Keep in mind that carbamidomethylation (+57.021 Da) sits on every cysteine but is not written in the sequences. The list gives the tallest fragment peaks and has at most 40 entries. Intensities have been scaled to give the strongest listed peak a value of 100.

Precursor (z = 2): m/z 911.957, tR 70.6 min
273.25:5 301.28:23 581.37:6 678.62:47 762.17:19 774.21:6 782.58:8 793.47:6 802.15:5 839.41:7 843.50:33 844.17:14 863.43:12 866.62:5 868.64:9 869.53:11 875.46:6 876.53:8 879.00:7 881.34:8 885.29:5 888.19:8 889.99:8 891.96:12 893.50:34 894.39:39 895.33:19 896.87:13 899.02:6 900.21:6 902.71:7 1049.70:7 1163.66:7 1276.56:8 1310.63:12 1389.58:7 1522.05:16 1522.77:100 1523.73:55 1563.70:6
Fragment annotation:
863.43	y(8)
1049.70	y(10)
1163.66	y(11)
1310.63	y(12)
1522.77	y(14)
843.50	y(15)^2
301.28	b(2)
774.21	b(6)
1276.56	b(11)
273.25	a(2)
762.17	y(14)^2 or y(7)
1523.73	y(14) iso1
Proposed sequence: HYPDFNGETTNPLAIK[+6.0201] - high, 99%
Modified residues: a heavy SILAC label on K16
Calculated mass: 1821.8993 Da
Bonds covered: 7 of 15
Source protein: Mitochondrial F-box protein MFB1 (MFB1, Q04922)
Precursor neutral mass: 1821.899 Da
Order not fixed by the main ion series: P3-D4, G7-E8, T9-N11, P12-K16

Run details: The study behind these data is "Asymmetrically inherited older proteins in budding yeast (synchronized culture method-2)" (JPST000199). This sample is of Saccharomyces cerevisiae origin. Sample details: run type: fraction series; material: mother cells; time: one synchronized cell cycle from virgin G1 cells; fraction: 7. The digest was prepared with trypsin. Spectra were acquired on LTQ Orbitrap. Fragment tolerance: 0.5 m/z.